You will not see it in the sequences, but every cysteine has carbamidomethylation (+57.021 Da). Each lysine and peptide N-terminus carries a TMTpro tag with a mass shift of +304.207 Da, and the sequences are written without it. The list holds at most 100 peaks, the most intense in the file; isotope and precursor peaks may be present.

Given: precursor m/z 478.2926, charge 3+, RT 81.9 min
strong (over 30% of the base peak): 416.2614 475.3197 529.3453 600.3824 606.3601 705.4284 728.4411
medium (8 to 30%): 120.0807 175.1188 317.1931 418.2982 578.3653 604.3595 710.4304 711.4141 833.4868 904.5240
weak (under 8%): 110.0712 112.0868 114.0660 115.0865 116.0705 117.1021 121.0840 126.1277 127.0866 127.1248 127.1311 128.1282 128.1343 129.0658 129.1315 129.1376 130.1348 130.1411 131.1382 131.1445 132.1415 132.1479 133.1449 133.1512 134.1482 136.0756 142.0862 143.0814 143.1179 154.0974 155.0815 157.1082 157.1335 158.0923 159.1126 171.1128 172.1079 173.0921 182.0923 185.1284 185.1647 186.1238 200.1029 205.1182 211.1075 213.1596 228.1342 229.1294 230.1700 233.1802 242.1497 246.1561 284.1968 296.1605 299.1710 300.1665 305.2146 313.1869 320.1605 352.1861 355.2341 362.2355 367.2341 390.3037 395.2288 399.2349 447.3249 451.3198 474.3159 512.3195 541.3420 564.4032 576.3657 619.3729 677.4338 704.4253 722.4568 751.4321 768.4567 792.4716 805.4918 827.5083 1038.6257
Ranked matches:
1. LGMVQAIVAAR (near certain, 99%)
Calculated monoisotopic mass: 1431.8556 Da; Mass error: +0.2 ppm; Intensity explained: 86%; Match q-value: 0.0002; Stretches of unproven order: none
What each peak is:
112.0868: imm. R-NH3
115.0865: int. AA-CO
126.1277: tag reporter
127.1248: tag reporter
127.1311: tag reporter
128.1282: tag reporter
128.1343: tag reporter
129.1315: tag reporter
129.1376: tag reporter
130.1348: tag reporter
130.1411: tag reporter
131.1382: tag reporter
131.1445: tag reporter
132.1415: tag reporter
132.1479: tag reporter
133.1449: tag reporter
133.1512: tag reporter
134.1482: tag reporter
143.0814: int. AA
143.1179: int. VA-CO
157.1082: y1-H2O
157.1335: int. AI-CO
158.0923: y1-NH3
171.1128: int. VA
172.1079: int. QA-CO
175.1188: y1
185.1284: int. AI
185.1647: int. IV-CO
200.1029: int. QA
213.1596: int. IV
228.1342: int. VQ
229.1294: y2-NH3
242.1497: int. VAA
246.1561: y2
284.1968: int. AIV
299.1710: int. VQA
300.1665: y3-NH3
305.2146: whole tag
313.1869: int. QAI
317.1931: y3
355.2341: int. AIVA
390.3037: a1
399.2349: y4-NH3
416.2614: y4
418.2982: b1
447.3249: a2
475.3197: b2
512.3195: y5-NH3
529.3453: y5
578.3653: a3
600.3824: y6
606.3601: b3
677.4338: a4
705.4284: b4
711.4141: y7-NH3
728.4411: y7
805.4918: a5
827.5083: y8
833.4868: b5
904.5240: b6

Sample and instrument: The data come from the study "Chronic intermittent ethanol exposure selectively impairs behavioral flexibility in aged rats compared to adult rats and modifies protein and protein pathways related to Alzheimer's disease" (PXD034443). Sample organism: Rattus norvegicus. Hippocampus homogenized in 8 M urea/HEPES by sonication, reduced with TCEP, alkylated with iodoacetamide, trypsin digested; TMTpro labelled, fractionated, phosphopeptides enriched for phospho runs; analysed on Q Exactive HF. Sample conditions: material: hippocampus; time: young adult (8 weeks old at start); tmt mix: ethanol gavage and water gavage rats; fraction: 23. For digestion, trypsin was used. Instrument for these spectra: Q Exactive HF.